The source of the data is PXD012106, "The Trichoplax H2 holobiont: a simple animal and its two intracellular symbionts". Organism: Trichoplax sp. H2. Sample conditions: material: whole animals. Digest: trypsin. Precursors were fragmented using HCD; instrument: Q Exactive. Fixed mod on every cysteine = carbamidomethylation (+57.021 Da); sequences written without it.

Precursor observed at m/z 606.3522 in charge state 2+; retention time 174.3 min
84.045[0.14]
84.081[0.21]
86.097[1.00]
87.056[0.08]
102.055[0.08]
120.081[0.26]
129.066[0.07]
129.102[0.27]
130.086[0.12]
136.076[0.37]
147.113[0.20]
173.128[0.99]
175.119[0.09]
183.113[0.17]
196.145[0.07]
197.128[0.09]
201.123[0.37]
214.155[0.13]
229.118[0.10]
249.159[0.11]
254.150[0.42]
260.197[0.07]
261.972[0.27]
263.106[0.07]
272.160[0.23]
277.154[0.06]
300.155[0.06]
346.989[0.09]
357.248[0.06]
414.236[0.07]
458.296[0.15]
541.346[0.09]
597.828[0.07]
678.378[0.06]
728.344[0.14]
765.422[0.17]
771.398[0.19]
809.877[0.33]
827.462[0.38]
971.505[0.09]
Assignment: ISALPIVNEAGK
Confidence: 90%
Other contenders: none
Formula: C54H94N14O17; Error: -1.9 ppm; Bond coverage: 4 of 11; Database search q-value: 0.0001
Labelled peaks:
| m/z | ion |
|---|---|
| 147.11 | y1 |
| 827.46 | y8 |
| 414.24 | y8²⁺ |
| 201.12 | b2 |
| 272.16 | b3 |
| 129.10 | y1-H2O |
| 130.09 | y1-NH3 |
| 183.11 | b2-H2O |
| 254.15 | b3-H2O |
| 173.13 | a2 |
| 129.07 | internal AG |
| 84.05 | imm E-H2O |
| 84.08 | imm K-NH3 |
| 86.10 | imm L/I |
| 87.06 | imm N |
| 102.06 | imm E |